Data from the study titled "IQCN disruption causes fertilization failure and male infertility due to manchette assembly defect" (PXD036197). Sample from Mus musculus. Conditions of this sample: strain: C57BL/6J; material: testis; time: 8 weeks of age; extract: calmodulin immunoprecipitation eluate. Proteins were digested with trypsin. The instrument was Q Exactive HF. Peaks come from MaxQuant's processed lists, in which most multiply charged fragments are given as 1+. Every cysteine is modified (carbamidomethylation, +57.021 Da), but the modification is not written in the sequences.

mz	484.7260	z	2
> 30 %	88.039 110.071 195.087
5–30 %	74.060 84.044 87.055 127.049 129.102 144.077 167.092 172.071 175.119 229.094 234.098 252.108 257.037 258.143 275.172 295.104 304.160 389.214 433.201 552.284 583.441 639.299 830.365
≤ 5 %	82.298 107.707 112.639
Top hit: NGGTSYNQK
Confidence in the match: near certain, 99%
Alternative assignments: none in contention
Mods: none | Theoretical neutral mass: 967.4359 Da | Error: +1.6 ppm | Intensity explained: 33% | Cleavages seen: 6 of 8 | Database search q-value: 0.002 | Neutral mass: 967.437 Da | Specificity: one end was not made by the enzyme | Residues the ladder does not order: N1-G2, Q8-K9
Peaks accounted for:
  74.060 immonium T
  84.044 immonium Q-NH3
  87.055 a1
  129.102 y1-H2O
  144.077 a2
  172.071 b2
  229.094 b3
  258.143 y2-NH3
  275.172 y2
  389.214 y3
  552.284 y4
  639.299 y5